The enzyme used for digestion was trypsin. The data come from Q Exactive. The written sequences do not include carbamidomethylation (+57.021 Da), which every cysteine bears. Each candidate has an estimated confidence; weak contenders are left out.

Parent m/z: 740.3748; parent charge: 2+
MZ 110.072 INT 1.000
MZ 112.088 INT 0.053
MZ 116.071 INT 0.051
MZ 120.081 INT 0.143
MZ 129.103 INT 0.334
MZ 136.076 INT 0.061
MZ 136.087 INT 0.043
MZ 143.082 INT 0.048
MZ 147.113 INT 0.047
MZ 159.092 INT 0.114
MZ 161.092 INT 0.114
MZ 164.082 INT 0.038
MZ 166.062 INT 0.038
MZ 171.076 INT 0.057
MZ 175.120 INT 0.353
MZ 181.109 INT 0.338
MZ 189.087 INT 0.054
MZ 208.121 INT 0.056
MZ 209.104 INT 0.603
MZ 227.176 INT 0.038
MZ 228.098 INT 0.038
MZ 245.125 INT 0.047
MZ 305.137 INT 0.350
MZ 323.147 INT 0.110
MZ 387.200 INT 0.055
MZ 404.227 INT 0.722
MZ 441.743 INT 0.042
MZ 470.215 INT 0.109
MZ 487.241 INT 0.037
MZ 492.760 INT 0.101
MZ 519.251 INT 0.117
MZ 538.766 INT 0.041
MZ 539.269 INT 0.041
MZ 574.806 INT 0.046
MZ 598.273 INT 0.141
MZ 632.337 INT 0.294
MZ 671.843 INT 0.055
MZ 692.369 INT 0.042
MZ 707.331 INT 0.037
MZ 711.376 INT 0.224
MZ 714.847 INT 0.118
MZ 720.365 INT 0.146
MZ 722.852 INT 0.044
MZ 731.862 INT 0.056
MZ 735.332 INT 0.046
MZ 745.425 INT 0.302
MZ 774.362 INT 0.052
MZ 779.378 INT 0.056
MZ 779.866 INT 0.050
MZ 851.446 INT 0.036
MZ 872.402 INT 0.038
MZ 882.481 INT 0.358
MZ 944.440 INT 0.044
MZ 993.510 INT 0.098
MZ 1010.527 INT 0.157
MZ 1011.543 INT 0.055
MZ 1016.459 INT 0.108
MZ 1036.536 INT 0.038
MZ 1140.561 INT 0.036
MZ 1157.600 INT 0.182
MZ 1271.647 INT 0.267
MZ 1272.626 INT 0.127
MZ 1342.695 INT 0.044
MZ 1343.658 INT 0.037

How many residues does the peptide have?
Residue count: 13.

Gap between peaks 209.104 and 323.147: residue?
Gap of 114.043 observed, consistent with residue mass 114.043 for asparagine (N).

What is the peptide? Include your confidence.
HANFQHILDAASR
Confidence: firm, 99%

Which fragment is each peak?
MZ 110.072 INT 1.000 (imm(H))
MZ 112.088 INT 0.053 (imm(R-NH3))
MZ 116.071 INT 0.051 (?)
MZ 120.081 INT 0.143 (imm(F))
MZ 129.103 INT 0.334 (?)
MZ 136.076 INT 0.061 (?)
MZ 136.087 INT 0.043 (?)
MZ 143.082 INT 0.048 (internal AA)
MZ 147.113 INT 0.047 (?)
MZ 159.092 INT 0.114 (?)
MZ 161.092 INT 0.114 (?)
MZ 164.082 INT 0.038 (?)
MZ 166.062 INT 0.038 (?)
MZ 171.076 INT 0.057 (?)
MZ 175.120 INT 0.353 (y1+)
MZ 181.109 INT 0.338 (a2+)
MZ 189.087 INT 0.054 (?)
MZ 208.121 INT 0.056 (?)
MZ 209.104 INT 0.603 (b2+)
MZ 227.176 INT 0.038 (internal IL)
MZ 228.098 INT 0.038 (?)
MZ 245.125 INT 0.047 (y2-NH3+)
MZ 305.137 INT 0.350 (b3-H2O+)
MZ 323.147 INT 0.110 (b3+)
MZ 387.200 INT 0.055 (y4-NH3+)
MZ 404.227 INT 0.722 (y4+)
MZ 441.743 INT 0.042 (y8++)
MZ 470.215 INT 0.109 (b4+)
MZ 487.241 INT 0.037 (?)
MZ 492.760 INT 0.101 (?)
MZ 519.251 INT 0.117 (y5+)
MZ 538.766 INT 0.041 (b9++)
MZ 539.269 INT 0.041 (b9++ iso1)
MZ 574.806 INT 0.046 (?)
MZ 598.273 INT 0.141 (b5+)
MZ 632.337 INT 0.294 (y6+)
MZ 671.843 INT 0.055 (y12++)
MZ 692.369 INT 0.042 (?)
MZ 707.331 INT 0.037 (?)
MZ 711.376 INT 0.224 (?)
MZ 714.847 INT 0.118 (?)
MZ 720.365 INT 0.146 (?)
MZ 722.852 INT 0.044 (?)
MZ 731.862 INT 0.056 (precursor-NH3++)
MZ 735.332 INT 0.046 (b6+)
MZ 745.425 INT 0.302 (y7+)
MZ 774.362 INT 0.052 (?)
MZ 779.378 INT 0.056 (?)
MZ 779.866 INT 0.050 (?)
MZ 851.446 INT 0.036 (?)
MZ 872.402 INT 0.038 (?)
MZ 882.481 INT 0.358 (y8+)
MZ 944.440 INT 0.044 (?)
MZ 993.510 INT 0.098 (y9-NH3+)
MZ 1010.527 INT 0.157 (y9+)
MZ 1011.543 INT 0.055 (?)
MZ 1016.459 INT 0.108 (?)
MZ 1036.536 INT 0.038 (?)
MZ 1140.561 INT 0.036 (y10-NH3+)
MZ 1157.600 INT 0.182 (y10+)
MZ 1271.647 INT 0.267 (y11+)
MZ 1272.626 INT 0.127 (?)
MZ 1342.695 INT 0.044 (y12+)
MZ 1343.658 INT 0.037 (?)

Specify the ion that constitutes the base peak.
m/z 110.072: imm(H), the immonium ion of histidine.

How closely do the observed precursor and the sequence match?
From the calculated m/z, 740.3762, an error of -1.9 ppm follows.

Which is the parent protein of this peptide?
ATP-dependent RNA helicase cyt-19, mitochondrial (cyt-19, Q1K8F7), residues 497 to 509.

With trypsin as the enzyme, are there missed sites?
No site was missed.